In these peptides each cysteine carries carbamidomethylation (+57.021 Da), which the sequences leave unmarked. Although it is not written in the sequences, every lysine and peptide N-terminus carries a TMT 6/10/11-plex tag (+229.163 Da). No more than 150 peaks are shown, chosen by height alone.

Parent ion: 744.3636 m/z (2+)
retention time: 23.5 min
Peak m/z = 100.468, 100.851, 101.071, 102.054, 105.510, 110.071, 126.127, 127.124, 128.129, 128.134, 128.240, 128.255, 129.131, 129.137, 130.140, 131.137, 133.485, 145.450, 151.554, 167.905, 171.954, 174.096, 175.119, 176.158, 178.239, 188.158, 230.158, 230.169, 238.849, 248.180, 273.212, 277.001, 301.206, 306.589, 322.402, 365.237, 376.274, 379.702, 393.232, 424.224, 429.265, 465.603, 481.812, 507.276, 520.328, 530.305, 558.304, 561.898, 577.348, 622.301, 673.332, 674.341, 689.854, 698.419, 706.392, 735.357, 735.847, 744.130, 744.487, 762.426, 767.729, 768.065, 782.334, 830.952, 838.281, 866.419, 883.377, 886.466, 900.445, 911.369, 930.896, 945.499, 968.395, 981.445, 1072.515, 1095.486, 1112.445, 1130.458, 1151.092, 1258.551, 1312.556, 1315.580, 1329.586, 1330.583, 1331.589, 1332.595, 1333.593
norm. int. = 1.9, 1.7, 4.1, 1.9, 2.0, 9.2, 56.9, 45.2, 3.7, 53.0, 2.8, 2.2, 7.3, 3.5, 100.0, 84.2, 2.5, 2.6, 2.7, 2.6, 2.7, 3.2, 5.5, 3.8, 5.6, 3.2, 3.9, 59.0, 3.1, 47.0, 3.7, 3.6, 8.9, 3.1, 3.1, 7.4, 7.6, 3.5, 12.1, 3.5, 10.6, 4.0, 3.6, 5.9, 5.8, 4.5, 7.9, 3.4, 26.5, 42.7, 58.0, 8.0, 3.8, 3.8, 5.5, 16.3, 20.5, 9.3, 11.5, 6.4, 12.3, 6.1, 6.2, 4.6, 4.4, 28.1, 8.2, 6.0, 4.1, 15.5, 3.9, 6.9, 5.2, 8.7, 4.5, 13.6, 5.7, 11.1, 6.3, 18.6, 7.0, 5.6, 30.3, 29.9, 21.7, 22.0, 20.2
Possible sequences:
- YNDCEGGSK: 0.99
Modified residues: only the fixed ones
Chemical formula: C56[13C]8H100N14[15N]2O22S
Precursor mass error: -0.1 ppm
Intensity explained: 57%
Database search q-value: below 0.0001
Protein match: Cubilin (CUBN, A0ABI7YTC7)
Precursor neutral mass: 1486.713 Da
Matched peaks: 376.274 = y1 +K | 520.328 = y3 +GS | 577.348 = y4 +G | 706.392 = y5 +E | 866.419 = y6 +C | 981.445 = y7 +D | 1095.486 = y8 +N | 393.232 = b1 +Y | 507.276 = b2 +N | 622.301 = b3 +D | 782.334 = b4 +C | 911.369 = b5 +E | 968.395 = b6 +G | 1112.445 = b8 +GS | 365.237 = a1 | 883.377 = a5 | 735.357 = parent-H2O 2+ | 735.847 = parent-NH3 2+ | 102.054 = imm. E | 230.169 = cleaved tag | 126.127 = reporter ion | 127.124 = reporter ion | 128.129 = reporter ion | 128.134 = reporter ion | 129.131 = reporter ion | 129.137 = reporter ion | 130.140 = reporter ion | 131.137 = reporter ion

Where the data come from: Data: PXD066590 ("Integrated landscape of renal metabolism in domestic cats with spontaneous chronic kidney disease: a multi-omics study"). organism=Felis catus. Sample details: material: kidney cortex. The protease here was trypsin. Analysis was carried out on Orbitrap Fusion Lumos.